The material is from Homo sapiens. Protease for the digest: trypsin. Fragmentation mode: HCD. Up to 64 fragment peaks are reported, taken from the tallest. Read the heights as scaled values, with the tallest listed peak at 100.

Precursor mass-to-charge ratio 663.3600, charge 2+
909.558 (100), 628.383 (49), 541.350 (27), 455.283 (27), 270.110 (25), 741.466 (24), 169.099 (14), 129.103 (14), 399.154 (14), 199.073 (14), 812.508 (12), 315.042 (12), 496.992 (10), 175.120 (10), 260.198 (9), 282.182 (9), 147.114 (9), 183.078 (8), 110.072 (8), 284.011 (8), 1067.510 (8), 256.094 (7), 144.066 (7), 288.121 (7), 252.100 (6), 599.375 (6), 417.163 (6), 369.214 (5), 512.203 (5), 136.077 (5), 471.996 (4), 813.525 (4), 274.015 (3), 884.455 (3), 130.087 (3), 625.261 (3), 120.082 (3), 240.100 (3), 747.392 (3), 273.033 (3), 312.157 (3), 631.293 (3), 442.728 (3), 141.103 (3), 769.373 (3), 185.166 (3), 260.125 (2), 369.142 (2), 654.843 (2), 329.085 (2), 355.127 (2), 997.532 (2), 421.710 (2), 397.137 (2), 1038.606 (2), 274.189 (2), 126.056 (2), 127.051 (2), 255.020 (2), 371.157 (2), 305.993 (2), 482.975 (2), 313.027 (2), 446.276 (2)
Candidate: (ac)-TGSEPALSPAVVR (very high)
Calculated mass: 1324.6987 Da
From protein: Breast cancer anti-estrogen resistance protein 3 (BCAR3, O75815)
Position in protein: 368-380
Order taken from the database: G2-S3, P9-V11
Identified fragments:
internal-PA-CO	141.103
b1+	144.066
internal-PA	169.099
y1+	175.120
b2-H2O+	183.078
a3+	260.125
b3-H2O+	270.110
y2+	274.189
internal-PAL	282.182
b3+	288.121
internal-PALS	369.214
internal-GSEP	371.157
b4-H2O+	399.154
b4+	417.163
y9-H2O++	446.276
y9++	455.283
y5+	541.350
y6+	628.383
precursor-NH3++	654.843
y7+	741.466
y8+	812.508
y9+	909.558
y10+	1038.606